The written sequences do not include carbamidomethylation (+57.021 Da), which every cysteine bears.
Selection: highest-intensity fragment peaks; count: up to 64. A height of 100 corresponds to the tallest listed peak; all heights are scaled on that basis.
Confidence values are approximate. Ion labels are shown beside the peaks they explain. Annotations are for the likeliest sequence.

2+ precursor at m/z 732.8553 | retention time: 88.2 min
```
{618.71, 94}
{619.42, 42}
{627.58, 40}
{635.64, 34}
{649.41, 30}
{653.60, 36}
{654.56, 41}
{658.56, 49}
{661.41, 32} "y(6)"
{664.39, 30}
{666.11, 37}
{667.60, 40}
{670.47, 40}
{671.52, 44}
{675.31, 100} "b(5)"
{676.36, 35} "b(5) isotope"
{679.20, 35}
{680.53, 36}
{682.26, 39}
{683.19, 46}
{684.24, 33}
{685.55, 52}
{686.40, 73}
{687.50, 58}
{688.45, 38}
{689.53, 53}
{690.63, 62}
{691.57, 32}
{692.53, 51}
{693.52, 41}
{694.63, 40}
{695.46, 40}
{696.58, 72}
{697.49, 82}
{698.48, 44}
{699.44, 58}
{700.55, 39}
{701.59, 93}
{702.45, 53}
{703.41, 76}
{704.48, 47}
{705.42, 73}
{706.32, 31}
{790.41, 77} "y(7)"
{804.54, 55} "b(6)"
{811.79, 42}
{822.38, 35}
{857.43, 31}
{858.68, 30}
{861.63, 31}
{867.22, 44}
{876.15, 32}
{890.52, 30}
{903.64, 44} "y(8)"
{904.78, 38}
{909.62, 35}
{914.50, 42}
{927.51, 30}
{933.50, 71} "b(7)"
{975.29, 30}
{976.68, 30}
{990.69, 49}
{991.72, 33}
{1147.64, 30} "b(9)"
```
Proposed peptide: FIDWIEETIANN
Match confidence: speculative, 35%
Measured neutral mass: 1463.696 Da

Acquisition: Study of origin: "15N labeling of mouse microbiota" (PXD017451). Conditions of this sample: organism: Mus musculus gut microbiota; material: stool; treatment: 15N-labelled diet; mixture: labelled sample plus unlabelled day 0 reference. Proteolysis: trypsin. How were the spectra acquired? On LTQ Orbitrap Elite, using CID. Fragment masses are of low resolution, good to about 0.5 m/z.